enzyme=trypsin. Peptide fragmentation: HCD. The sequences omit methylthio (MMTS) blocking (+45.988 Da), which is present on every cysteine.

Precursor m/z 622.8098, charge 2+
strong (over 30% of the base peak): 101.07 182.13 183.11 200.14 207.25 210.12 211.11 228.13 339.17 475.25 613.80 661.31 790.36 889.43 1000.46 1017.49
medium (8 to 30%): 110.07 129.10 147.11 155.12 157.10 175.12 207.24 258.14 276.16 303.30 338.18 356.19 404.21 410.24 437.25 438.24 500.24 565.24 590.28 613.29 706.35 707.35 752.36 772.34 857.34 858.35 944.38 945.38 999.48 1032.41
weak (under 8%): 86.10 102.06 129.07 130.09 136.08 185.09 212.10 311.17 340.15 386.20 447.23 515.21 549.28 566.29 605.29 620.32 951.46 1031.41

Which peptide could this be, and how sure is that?
  QVQVEADAQEK, 0.99

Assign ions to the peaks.
101.07 (a_1); 102.06 (immonium E); 129.10 (y_1-18); 130.09 (y_1-17); 147.11 (y_1); 200.14 (a_2); 210.12 (b_2-18); 211.11 (b_2-17); 228.13 (b_2); 258.14 (y_2-18); 276.16 (y_2); 338.18 (b_3-18); 339.17 (b_3-17); 356.19 (b_3); 386.20 (y_3-18); 404.21 (y_3); 437.25 (b_4-18); 438.24 (b_4-17); 475.25 (y_4); 500.24 (y_9-18^2+); 566.29 (b_5-18); 590.28 (y_5); 613.80 (precursor-18^2+); 661.31 (y_6); 752.36 (b_7-18); 772.34 (y_7-18); 790.36 (y_7); 889.43 (y_8); 951.46 (b_9-18); 999.48 (y_9-18); 1000.46 (y_9-17); 1017.49 (y_9)

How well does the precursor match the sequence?
Expected m/z 622.8095; deviation +0.5 ppm.

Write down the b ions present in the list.
b2 and b3.